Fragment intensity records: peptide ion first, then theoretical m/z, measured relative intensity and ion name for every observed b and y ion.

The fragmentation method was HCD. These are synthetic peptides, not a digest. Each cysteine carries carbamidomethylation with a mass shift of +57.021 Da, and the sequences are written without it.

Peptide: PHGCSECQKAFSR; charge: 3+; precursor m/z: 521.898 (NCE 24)
175.1190	6	y1
235.1190	41	b2
409.2194	7	y3
448.7240	7	y7 2+
480.2565	14	y4
513.2453	5	y8 2+
556.7613	6	y9 2+
608.3515	8	y5
665.2874	100	y11 2+
733.8168	11	y12 2+
956.3349	5	b8

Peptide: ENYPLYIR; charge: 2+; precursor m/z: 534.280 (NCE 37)
175.1190	18	y1
244.0928	27	b2
288.2030	10	y2
331.2052	15	y5 2+
407.1561	1	b3
412.7369	1	y6 2+
451.2664	28	y3
564.3504	32	y4
661.4032	100	y5
824.4665	16	y6
938.5094	1	y7

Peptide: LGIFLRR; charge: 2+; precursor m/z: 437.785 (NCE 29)
171.1128	25	b2
175.1190	100	y1
284.1969	22	b3
296.1899	27	y4 2+
331.2201	10	y2
352.7319	37	y5 2+
381.2427	58	y6 2+
431.2653	9	b4
444.3041	17	y3
591.3726	33	y4
700.4504	43	b6
704.4566	4	y5
761.4781	21	y6

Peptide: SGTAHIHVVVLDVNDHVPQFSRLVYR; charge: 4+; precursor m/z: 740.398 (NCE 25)
145.0608	2	b2
175.1190	15	y1
246.1084	5	b3
352.6774	14	b7 2+
402.2116	54	b8 2+
451.7458	100	b9 2+
454.2045	27	b5
467.9298	23	y11 3+
501.2800	93	b10 2+
506.2722	6	y12 3+
544.2864	21	y13 3+
557.8220	18	b11 2+
567.2885	42	b6
577.3093	78	y14 3+
583.3275	71	y9 2+
615.3355	91	b12 2+
615.6516	17	y15 3+
632.8617	22	y10 2+
653.3463	22	y16 3+
664.8697	17	b13 2+
686.3691	24	y17 3+
701.3911	63	y11 2+
704.3475	33	b7
719.3919	34	y18 3+
721.8912	5	b14 2+
752.4147	15	y19 3+
758.9046	39	y12 2+
779.4046	12	b15 2+
798.1010	46	y20 3+
803.4158	22	b8
815.9261	87	y13 2+
835.7957	16	y21 3+
847.9341	15	b16 2+
865.4603	32	y14 2+
881.4820	16	y22 3+
897.4683	16	b17 2+
902.4843	20	b9
922.9738	58	y15 2+
979.5157	49	y16 2+
1001.5527	15	b10
1029.0499	29	y17 2+
1078.5842	20	y18 2+
1114.6367	6	b11
1229.6637	23	b12

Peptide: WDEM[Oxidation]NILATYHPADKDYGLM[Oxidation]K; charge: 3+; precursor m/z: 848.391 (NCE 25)
147.1128	7	y1
294.1482	6	y2
302.1135	33	b2
431.1561	14	b3
577.2816	26	y10 2+
578.1915	10	b4
627.3171	20	y5
645.8110	10	y11 2+
692.2344	5	b5
695.8085	9	b11 2+
727.3427	10	y12 2+
742.3440	18	y6
777.8665	28	y13 2+
805.3185	14	b6
813.3851	53	y14 2+
837.3669	31	b14 2+
869.9271	93	y15 2+
870.4390	100	y7
926.4691	23	y16 2+
958.9278	6	b16 2+
983.4906	30	y17 2+
1057.0083	19	y18 2+
1121.5295	38	y19 2+
1153.5558	24	y10
1179.0431	34	y20 2+

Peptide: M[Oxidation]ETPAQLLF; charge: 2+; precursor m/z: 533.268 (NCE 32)
166.0863	100	y1
277.0853	7	b2
279.1703	9	y2
378.1329	7	b3
546.2228	19	b5
674.2814	47	b6
787.3655	35	b7

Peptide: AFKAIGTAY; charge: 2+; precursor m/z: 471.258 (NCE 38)
182.0812	100	y1
219.1128	5	b2
253.1183	20	y2
347.2078	6	b3
418.2449	22	b4
531.3289	5	b5
588.3504	4	b6
689.3981	5	b7
723.4036	5	y7
760.4352	2	b8

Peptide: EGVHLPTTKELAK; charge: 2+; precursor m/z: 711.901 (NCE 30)
147.1128	8	y1
187.0713	3	b2
218.1499	11	y2
331.2340	6	y3
423.1987	30	b4
460.2766	4	y4
482.2665	1	b9 2+
536.2827	48	b5
546.7878	5	b10 2+
569.3350	23	y10 2+
603.3299	3	b11 2+
618.8691	3	y11 2+
638.8484	6	b12 2+
647.3799	8	y12 2+
689.4192	1	y6
734.3832	1	b7
790.4669	3	y7
835.4308	1	b8
887.5197	100	y8
963.5258	1	b9
1000.6037	23	y9
1092.5684	2	b10
1137.6626	4	y10
1205.6525	4	b11
1276.6896	4	b12

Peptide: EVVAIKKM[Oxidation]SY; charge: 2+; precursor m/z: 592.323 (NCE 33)
182.0812	8	y1
229.1183	100	b2
269.1132	13	y2
328.1867	27	b3
336.6729	1	y5 2+
393.2149	9	y6 2+
399.2238	20	b4
416.1486	8	y3
428.7335	28	y7 2+
458.2702	1	b8 2+
478.2677	74	y8 2+
501.7863	10	b9 2+
512.3079	3	b5
527.8019	13	y9 2+
544.2436	31	y4
640.4028	1	b6
672.3385	42	y5
768.4978	3	b7
785.4226	28	y6
856.4597	47	y7
915.5332	1	b8
955.5281	35	y8
1054.5966	1	y9

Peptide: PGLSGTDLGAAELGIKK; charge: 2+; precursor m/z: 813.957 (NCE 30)
147.1128	33	y1
412.2191	52	b5
500.3135	9	y10 2+
513.2667	23	b6
608.3508	25	y12 2+
628.2937	16	b7
741.3777	14	b8
886.5356	35	y9
999.6197	29	y10
1114.6466	55	y11
1215.6943	100	y12